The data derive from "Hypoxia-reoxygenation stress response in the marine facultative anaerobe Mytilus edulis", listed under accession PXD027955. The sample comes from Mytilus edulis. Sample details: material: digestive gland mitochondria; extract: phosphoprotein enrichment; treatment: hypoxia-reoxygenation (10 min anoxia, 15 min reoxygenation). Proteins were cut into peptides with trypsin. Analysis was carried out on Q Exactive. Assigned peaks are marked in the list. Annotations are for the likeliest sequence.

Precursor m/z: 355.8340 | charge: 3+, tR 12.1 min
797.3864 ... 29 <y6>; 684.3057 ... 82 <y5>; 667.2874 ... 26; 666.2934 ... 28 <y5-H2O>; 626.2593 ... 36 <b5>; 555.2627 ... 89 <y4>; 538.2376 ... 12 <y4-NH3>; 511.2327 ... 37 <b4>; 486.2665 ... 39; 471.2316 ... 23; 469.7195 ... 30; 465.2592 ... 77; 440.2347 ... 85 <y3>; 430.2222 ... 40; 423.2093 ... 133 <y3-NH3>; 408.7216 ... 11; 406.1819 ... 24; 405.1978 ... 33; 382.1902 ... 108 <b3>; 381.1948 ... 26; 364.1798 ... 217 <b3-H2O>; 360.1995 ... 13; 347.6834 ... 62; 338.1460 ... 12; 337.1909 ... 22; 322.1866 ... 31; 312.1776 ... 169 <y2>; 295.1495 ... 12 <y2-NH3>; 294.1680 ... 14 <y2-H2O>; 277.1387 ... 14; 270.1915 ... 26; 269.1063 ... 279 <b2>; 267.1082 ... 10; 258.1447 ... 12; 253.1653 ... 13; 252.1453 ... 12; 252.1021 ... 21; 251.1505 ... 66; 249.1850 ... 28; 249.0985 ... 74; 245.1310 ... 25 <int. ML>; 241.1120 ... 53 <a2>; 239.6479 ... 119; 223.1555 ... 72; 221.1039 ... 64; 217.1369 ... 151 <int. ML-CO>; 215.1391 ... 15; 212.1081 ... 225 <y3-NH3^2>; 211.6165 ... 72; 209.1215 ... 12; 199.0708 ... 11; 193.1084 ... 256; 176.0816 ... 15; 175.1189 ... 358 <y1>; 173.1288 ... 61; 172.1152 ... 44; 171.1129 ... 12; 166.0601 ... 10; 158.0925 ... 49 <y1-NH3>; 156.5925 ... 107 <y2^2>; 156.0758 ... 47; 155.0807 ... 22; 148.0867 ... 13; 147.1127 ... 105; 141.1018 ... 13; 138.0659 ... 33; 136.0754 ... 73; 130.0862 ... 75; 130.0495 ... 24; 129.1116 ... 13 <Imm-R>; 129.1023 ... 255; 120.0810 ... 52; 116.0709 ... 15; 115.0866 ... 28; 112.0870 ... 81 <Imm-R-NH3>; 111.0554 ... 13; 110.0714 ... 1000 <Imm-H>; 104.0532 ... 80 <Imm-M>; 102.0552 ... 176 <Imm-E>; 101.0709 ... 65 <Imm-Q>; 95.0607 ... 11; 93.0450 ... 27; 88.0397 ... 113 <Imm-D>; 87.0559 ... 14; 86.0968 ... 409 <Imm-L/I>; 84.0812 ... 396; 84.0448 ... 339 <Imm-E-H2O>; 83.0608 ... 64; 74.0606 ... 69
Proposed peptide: HMLEDQHR
Est. probability: 99%
Chemical formula: C43H68N16O14S; Share of listed intensity explained: 62%; Backbone bonds with an ion: 6 of 7; Organism: Mytilus edulis; Residues the ladder does not order: H1-M2